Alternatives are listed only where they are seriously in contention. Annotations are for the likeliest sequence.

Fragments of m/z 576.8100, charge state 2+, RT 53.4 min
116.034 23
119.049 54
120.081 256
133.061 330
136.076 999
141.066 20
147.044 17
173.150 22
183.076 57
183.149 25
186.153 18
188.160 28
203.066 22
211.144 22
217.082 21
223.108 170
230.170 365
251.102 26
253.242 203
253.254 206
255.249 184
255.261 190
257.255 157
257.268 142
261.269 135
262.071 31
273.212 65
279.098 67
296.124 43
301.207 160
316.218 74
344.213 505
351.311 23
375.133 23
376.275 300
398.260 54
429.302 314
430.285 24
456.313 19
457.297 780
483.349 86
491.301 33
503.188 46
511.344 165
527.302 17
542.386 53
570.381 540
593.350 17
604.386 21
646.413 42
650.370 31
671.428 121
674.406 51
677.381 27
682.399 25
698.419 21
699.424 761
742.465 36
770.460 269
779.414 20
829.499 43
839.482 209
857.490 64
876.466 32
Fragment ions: 136.076 (imm Y) | 457.297 (b2) | 699.424 (b4) | 570.381 (b3) | 344.213 (b1) | 230.170 (intact tag) | 133.061 (y1) | 429.302 (a2) | 770.460 (b5) | 839.482 (b6-H2O) | 223.108 (int. SY-CO) | 671.428 (a4) | 316.218 (a1) | 279.098 (y2-NH3) | 857.490 (b6) | 542.386 (a3) | 829.499 (a6) | 296.124 (y2) | 742.465 (a5) | 251.102 (int. SY) | 682.399 (b4-NH3) | 116.034 (y1-NH3)
Likeliest peptide: [TMT6plex]-NILEASYN
Match confidence: very strong, 99%
Not ruled out: none
Modified residues: a TMT 6/10/11-plex tag on the N-terminus
Elemental formula: C48[13C]4H82N11[15N]O17
Monoisotopic mass: 1151.6025 Da
Backbone bonds with an ion: 7 of 7
Precursor neutral mass: 1151.605 Da
Peptide ends: one end was not made by the enzyme
Stretches of unproven order: none

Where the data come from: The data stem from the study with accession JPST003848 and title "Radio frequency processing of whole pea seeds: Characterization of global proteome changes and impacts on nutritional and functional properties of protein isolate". In terms of species, the sample is from Lathyrus oleraceus subsp. oleraceus. Proteolysis: trypsin. MS used: Q Exactive.